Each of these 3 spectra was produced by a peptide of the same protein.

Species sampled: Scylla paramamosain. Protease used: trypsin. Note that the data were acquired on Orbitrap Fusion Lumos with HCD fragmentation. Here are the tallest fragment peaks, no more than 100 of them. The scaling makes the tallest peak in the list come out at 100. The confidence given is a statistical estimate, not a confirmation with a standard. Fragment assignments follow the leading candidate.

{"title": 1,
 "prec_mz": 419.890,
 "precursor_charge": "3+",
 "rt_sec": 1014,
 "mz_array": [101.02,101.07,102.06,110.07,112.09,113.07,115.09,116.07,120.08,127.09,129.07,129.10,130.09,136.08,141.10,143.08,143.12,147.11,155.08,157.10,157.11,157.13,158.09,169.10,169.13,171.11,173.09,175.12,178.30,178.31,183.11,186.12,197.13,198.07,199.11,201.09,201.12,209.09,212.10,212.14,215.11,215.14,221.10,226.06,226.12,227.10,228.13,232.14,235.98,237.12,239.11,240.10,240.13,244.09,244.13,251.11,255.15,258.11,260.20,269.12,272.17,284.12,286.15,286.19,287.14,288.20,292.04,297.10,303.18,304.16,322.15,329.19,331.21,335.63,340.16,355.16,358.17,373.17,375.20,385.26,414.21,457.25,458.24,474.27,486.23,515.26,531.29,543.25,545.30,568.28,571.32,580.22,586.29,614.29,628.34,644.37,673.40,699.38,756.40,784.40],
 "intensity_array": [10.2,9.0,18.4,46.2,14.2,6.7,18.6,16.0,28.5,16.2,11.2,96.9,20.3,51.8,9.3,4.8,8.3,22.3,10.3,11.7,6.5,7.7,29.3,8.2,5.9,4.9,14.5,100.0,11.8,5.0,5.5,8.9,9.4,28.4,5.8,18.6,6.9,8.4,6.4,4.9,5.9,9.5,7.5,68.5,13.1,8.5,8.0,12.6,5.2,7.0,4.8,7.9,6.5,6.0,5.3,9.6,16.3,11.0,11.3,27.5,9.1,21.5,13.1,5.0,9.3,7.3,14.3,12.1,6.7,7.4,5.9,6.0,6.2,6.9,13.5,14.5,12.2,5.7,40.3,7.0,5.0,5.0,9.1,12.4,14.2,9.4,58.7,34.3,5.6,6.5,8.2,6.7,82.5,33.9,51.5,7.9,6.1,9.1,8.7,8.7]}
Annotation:
- y1+ +R, 175.12
- y2+ +E, 304.16
- y3+ +A, 375.20
- y4+ +V, 474.27
- y5+ +G, 531.29
- y6+ +L, 644.37
- b2+ +ER, 286.15
- b4+ +AE, 486.23
- b5+ +G, 543.25
- b6+ +A, 614.29
- b8+ +LG, 784.40
- y1-H2O+, 157.11
- y1-NH3+, 158.09
- y2-NH3+, 287.14
- y3-NH3+, 358.17
- b2-NH3+, 269.12
- b3-NH3+, 340.16
- a1+, 102.06
- a3+, 329.19
- a4+, 458.24
- a5+, 515.26
- a6+, 586.29
- a8+, 756.40
- precursor-NH3+++, 414.21
- internal GVA, 228.13
- internal AEG-H2O, 240.10
- internal AEG, 258.11
- Imm-R-NH3, 112.09
Sequences that fit:
#1 ERAEGALGVAER | confident

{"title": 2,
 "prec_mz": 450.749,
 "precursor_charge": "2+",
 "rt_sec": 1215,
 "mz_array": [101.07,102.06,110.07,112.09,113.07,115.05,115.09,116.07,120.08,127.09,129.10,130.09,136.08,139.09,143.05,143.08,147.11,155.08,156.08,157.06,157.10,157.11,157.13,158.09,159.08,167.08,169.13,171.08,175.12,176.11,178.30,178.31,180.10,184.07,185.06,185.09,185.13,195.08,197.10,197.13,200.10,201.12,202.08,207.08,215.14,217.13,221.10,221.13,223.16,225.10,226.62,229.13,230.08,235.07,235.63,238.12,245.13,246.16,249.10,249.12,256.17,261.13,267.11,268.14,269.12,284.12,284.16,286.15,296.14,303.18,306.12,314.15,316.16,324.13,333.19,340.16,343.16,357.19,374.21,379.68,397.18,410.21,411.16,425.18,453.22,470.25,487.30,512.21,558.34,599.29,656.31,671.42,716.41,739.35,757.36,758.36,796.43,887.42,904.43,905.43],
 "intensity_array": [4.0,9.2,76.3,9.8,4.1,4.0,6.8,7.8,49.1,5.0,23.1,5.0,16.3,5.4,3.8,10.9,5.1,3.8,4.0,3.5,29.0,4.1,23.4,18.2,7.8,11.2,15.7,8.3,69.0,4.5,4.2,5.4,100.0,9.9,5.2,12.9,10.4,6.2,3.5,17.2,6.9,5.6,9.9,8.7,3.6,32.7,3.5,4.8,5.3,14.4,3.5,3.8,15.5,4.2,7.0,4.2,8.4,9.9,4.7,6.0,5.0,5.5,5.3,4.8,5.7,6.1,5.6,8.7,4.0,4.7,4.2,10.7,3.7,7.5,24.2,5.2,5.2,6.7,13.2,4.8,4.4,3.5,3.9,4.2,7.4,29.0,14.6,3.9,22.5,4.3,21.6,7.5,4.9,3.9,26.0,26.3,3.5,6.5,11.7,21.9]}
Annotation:
- y1+ +R, 175.12
- y2+ +Q, 303.18
- y3+ +A, 374.21
- y4+ +L, 487.30
- y5+ +A, 558.34
- y6+ +L, 671.42
- b2+ +ND, 230.08
- b3+ +L, 343.16
- y1-H2O+, 157.11
- y1-NH3+, 158.09
- y2-NH3+, 286.15
- y3-NH3+, 357.19
- a2+, 202.08
- Imm-Q, 101.07
- Imm-R-NH3, 112.09
Sequences that fit:
#1 NDLALAQR | confident
Further peaks fit a co-eluting peptide: LM(+15.99)SPFTGEHSAR (3+, m/z 450.22): y2+ 246.16, b2+ 261.13, y3+ 333.19, y4+ 470.25, y5+ 599.29, y6+ 656.31, y7+ 757.36, y8+ 904.43

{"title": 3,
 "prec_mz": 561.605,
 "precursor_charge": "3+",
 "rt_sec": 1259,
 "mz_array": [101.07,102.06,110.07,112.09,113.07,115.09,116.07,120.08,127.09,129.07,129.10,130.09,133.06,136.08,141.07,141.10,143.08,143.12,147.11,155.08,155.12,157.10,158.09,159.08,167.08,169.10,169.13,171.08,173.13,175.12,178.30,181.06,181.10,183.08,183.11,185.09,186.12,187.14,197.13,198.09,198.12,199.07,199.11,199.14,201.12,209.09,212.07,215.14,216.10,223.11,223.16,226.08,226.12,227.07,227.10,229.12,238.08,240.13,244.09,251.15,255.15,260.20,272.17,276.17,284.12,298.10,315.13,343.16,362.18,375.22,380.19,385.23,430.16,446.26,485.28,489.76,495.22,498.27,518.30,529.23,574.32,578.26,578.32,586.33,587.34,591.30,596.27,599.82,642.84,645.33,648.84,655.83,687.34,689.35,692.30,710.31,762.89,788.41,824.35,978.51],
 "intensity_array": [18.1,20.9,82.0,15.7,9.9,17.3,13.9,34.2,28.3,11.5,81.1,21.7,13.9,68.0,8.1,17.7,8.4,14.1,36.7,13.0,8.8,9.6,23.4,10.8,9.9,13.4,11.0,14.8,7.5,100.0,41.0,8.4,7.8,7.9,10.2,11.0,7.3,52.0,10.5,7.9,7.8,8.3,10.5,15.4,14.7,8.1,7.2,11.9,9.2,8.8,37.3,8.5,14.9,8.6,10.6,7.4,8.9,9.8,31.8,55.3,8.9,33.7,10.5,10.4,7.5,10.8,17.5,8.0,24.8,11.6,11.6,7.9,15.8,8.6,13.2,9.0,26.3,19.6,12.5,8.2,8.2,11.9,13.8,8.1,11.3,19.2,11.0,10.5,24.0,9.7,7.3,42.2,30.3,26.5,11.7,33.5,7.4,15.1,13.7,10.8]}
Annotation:
- y1+ +K, 147.11
- y2+ +L, 260.20
- y3+ +D, 375.22
- y4+ +A, 446.26
- y5+ +Q, 574.32
- y6+ +D, 689.35
- y7+ +V, 788.41
- b2+ +HL, 251.15
- b3+ +E, 380.19
- b4+ +D, 495.22
- b5+ +T, 596.27
- b6+ +N, 710.31
- b7+ +N, 824.35
- y1-H2O+, 129.10
- y1-NH3+, 130.09
- b3-H2O+, 362.18
- b5-H2O+, 578.26
- b6-H2O+, 692.30
- a2+, 223.16
- internal DQA, 315.13
- internal VDQ, 343.16
- internal DQAD, 430.16
- Imm-Q, 101.07
- Imm-E, 102.06
- Imm-H, 110.07
Sequences that fit:
#1 HLEDTNNAVDQADLK | confident

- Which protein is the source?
  Laminin subunit beta-1 (O3P69_007682, A0AAW0UY27).